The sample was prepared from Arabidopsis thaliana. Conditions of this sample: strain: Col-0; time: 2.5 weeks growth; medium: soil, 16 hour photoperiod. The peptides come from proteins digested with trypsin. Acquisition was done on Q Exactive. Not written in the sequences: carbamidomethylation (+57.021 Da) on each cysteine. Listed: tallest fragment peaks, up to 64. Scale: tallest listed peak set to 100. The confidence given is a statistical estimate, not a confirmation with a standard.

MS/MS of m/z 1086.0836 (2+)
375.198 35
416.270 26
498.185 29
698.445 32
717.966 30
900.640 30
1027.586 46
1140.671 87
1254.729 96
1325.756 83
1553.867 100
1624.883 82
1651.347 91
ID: TPGFSGADLANLLNEAAILAGR
Confidence: probable
Modified residues: none | Molecular formula: C95H155N27O31 | Intensity explained: 68% | Bond coverage: 7 of 21 | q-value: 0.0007 | Stretches of unproven order: T1-G6, D8-L9, L13-I18, L19-R22
Identified fragments:
375.198 35 ?
416.270 26 y4
498.185 29 ?
698.445 32 ?
717.966 30 ?
900.640 30 ?
1027.586 46 y10
1140.671 87 y11
1254.729 96 y12
1325.756 83 y13
1553.867 100 y15
1624.883 82 y16
1651.347 91 ?